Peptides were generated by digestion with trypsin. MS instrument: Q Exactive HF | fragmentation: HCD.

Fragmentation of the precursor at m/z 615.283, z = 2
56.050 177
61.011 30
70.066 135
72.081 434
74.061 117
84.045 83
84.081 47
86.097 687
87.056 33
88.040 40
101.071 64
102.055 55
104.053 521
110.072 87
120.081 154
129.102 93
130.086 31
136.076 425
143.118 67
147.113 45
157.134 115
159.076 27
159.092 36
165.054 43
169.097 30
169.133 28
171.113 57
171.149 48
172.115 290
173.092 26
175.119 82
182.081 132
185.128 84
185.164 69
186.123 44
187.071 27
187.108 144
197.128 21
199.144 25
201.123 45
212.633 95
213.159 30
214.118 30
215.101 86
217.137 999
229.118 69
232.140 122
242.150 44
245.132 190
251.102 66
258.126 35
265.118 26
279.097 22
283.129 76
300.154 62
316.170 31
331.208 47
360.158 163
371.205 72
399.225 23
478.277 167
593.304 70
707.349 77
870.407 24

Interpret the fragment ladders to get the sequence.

Precursor: m/z 615.283; charge: 2+; neutral mass: 1228.551 Da.

The y ladder begins at 19.018 (water plus a proton) and is read from the C-terminus:
y1 175.119: +156.101 = R
y2 232.140: +57.021 = G
y3 331.208: +99.068 = V
y4 478.277: +147.069 = F
y5 593.304: +115.027 = D
y6 707.349: +114.045 = N
y7 870.407: +163.058 = Y
From the last y ion to the intact peptide (MH+): 359.15 = a gap that this step does not resolve

b ions: N-terminus first, starting mass one proton (1.007):
b2 245.132: +244.125 = possibly F + P, or L/I + M (order not shown)
b3 360.158: +115.026 = D

These singly charged ions give only part of the sequence: [244.125 Da]DYNDFVGR.

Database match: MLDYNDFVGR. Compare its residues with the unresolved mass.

Gap 244.125 -> ML (244.125)
Calculated mass 1228.555 Da; observed 1228.551 Da.

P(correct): 99%
Fragment assignments:
175.119: y_1 +R
232.140: y_2 +G
331.208: y_3 +V
478.277: y_4 +F
593.304: y_5 +D
707.349: y_6 +N
870.407: y_7 +Y
245.132: b_2 +ML
360.158: b_3 +D
217.137: a_2
201.123: int LD-CO
229.118: int LD
251.102: int DY-CO
279.097: int DY
72.081: imm(V)
86.097: imm(L/I)
87.056: imm(N)
88.040: imm(D)
104.053: imm(M)
120.081: imm(F)
136.076: imm(Y)